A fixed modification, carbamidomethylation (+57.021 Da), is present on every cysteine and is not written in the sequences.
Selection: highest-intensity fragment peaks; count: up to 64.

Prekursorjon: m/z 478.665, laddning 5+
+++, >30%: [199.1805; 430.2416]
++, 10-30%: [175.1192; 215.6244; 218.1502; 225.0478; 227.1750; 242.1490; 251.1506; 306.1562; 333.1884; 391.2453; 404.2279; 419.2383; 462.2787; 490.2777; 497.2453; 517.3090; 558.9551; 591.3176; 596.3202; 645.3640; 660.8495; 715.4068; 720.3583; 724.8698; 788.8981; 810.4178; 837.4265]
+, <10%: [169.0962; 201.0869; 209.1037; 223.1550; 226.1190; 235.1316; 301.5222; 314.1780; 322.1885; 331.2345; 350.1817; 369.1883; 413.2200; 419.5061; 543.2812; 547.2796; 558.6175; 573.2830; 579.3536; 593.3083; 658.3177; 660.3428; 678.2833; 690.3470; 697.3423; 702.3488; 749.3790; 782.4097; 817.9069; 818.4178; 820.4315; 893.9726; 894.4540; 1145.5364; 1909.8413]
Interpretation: LLAPAHLPQEQSQRPGHVPSAR
Est. probability: 99%
Modifications: none | Formula: C104H169N35O30 | Theoretical neutral mass: 2388.2775 Da | Protein: Sulfurtransferase (OGH68_16885, A0ABY6I7M7) | Location: 173-194 | Protein's organism: Streptomyces peucetius | Measured neutral mass: 2388.289 Da
Annotated peaks: y4 at 430.2416, a2 at 199.1805, y15++ at 837.4265, y3 at 333.1884, b2 at 227.1750, y1 at 175.1192, internal PAH at 306.1562, y4++ at 215.6244, internal PAHL at 419.2383, y11++ at 596.3202, b9-H2O++ at 462.2787, y13++ at 724.8698, internal HL at 251.1506, b11-NH3++ at 591.3176, y12++ M+1 at 660.8495, y15+++ M+1 at 558.9551, y14++ at 788.8981, y4-NH3 at 413.2200, internal PQ at 226.1190, y15+++ at 558.6175, y12++ at 660.3428, internal AH at 209.1037, internal AHL at 322.1885, internal HL-CO at 223.1550, y16++ at 893.9726, y8 at 820.4315, internal AP at 169.0962

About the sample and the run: The biological source of the sample is Streptomyces peucetius subsp. caesius. The protein sample was treated with trypsin for digestion. The spectra come from Q Exactive HF, and fragmentation was by HCD.